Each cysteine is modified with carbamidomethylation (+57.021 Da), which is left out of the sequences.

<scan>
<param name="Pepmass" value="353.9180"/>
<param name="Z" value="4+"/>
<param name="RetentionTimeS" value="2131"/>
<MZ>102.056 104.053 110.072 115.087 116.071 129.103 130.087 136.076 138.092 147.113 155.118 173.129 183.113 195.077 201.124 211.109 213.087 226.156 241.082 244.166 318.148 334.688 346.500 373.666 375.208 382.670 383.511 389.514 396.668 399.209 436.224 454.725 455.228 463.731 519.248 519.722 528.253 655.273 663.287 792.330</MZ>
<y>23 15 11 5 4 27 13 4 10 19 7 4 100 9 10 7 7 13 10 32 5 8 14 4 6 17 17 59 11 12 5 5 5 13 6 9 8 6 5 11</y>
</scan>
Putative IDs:
* EVEEEERHMPK	99%
Intensity explained: 42%; Protein: Biorientation of chromosomes in cell division protein 1-like 1 (BOD1L1, Q8NFC6); Neutral mass: 1411.643 Da
Explained peaks:
147.11: y1 +K
244.17: y2 +P
375.21: y3 +M
334.69: y5^2+ +RH
399.21: y6^2+ +E
463.73: y7^2+ +E
528.25: y8^2+ +E
129.10: y1-H2O
130.09: y1-NH3
226.16: y2-H2O
454.73: y7-H2O^2+
519.25: y8-H2O^2+
211.11: b2-H2O
102.06: a1
201.12: a2
104.05: M immonium
110.07: H immonium
455.23: y7-H2O^2+ isotope

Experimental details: Source species: Homo sapiens. Digestion enzyme: trypsin. Frag. method: HCD.